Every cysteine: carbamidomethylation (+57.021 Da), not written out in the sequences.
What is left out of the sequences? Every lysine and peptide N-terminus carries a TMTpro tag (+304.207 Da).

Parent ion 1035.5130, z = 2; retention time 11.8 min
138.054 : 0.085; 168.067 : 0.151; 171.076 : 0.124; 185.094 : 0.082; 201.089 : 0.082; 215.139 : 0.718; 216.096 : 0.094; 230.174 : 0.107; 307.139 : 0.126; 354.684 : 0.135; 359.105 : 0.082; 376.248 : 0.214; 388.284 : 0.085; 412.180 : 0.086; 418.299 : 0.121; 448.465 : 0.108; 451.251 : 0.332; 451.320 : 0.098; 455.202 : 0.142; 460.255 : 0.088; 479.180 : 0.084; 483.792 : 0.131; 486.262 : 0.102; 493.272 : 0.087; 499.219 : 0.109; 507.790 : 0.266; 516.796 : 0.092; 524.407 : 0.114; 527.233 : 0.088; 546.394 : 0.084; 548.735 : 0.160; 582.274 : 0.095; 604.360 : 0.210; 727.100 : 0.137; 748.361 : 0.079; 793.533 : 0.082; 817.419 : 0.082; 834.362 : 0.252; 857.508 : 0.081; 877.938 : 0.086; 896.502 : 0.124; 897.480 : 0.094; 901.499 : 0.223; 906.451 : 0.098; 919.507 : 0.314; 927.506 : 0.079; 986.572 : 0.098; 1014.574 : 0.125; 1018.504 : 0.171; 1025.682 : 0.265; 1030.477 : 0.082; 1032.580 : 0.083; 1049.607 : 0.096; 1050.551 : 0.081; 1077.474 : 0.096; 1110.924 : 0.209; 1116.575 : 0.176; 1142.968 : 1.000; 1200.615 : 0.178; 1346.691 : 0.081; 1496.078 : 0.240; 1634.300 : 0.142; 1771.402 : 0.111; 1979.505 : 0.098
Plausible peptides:
- ADLVESLCSESTATSPV | 0.90
Modified residues: only the fixed ones; Calculated mass: 2069.0159 Da; Precursor mass error: -2.2 ppm; Intensity explained: 19%; Cleavages seen: 5 of 16; Protein: Tumor necrosis factor receptor superfamily member 16 (NGFR, P08138); Organism: Homo sapiens; Neutral mass: 2069.011 Da; Order not fixed by the main ion series: D2-L3, V4-S6, C8-S15, P16-V17
Identified fragments:
215.139 → y2
376.248 → b1
604.360 → b3
901.499 → b6-H2O
919.507 → b6
1014.574 → b7-H2O
1032.580 → b7

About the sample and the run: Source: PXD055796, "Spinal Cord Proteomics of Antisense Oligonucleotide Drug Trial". The biological source of the sample is Homo sapiens. Recorded for this sample: run type: fraction series; material: spinal cord tissue; extract: high-pH reversed-phase peptide fraction; fraction: 55. Peptides were generated by digestion with trypsin. The instrument was Orbitrap Astral, and the fragmentation method was HCD.